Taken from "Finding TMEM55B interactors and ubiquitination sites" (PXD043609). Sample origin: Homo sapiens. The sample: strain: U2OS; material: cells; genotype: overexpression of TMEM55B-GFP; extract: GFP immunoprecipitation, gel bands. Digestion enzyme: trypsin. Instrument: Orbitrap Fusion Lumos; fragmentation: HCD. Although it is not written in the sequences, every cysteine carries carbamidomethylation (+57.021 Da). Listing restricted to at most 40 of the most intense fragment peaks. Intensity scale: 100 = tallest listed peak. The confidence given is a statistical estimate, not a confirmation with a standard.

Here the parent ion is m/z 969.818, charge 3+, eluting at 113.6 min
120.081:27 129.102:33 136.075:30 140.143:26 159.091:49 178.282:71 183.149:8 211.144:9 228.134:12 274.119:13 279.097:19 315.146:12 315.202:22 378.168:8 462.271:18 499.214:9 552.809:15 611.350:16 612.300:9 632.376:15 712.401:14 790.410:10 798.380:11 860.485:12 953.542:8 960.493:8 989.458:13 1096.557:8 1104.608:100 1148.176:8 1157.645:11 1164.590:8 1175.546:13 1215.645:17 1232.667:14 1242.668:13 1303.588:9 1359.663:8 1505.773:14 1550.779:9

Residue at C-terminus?
Lysine, written K.

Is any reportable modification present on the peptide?
No modifications to list.

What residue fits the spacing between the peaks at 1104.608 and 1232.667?
The step is 128.059; glutamine (Q) has residue mass 128.059 and matches it.

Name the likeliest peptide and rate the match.
  YDVPSNAELWQVSWQPFLDGIFPAK, 99%

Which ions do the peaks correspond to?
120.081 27 F immonium
129.102 33 y1-18
136.075 30 Y immonium
140.143 26 ?
159.091 49 W immonium
178.282 71 ?
183.149 8 ?
211.144 9 ?
228.134 12 int(QV)
274.119 13 int(SW)
279.097 19 b2
315.146 12 int(WQ)
315.202 22 y3
378.168 8 b3
462.271 18 y4
499.214 9 int(PSNAE)
552.809 15 y10^2+
611.350 16 ?
612.300 9 int(PSNAEL)
632.376 15 y6
712.401 14 ?
790.410 10 ?
798.380 11 ?
860.485 12 y8
953.542 8 ?
960.493 8 ?
989.458 13 b9
1096.557 8 ?
1104.608 100 y10
1148.176 8 ?
1157.645 11 ?
1164.590 8 y20-18^2+
1175.546 13 b10
1215.645 17 y11-17
1232.667 14 y11
1242.668 13 ?
1303.588 9 b11
1359.663 8 ?
1505.773 14 y13
1550.779 9 ?

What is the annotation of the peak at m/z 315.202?
m/z 315.202 is assigned as y3, that is, the last 3 residues (PAK), charge 1+.

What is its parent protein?
Eukaryotic translation initiation factor 2A (EIF2A, Q9BY44), residues 400 to 424.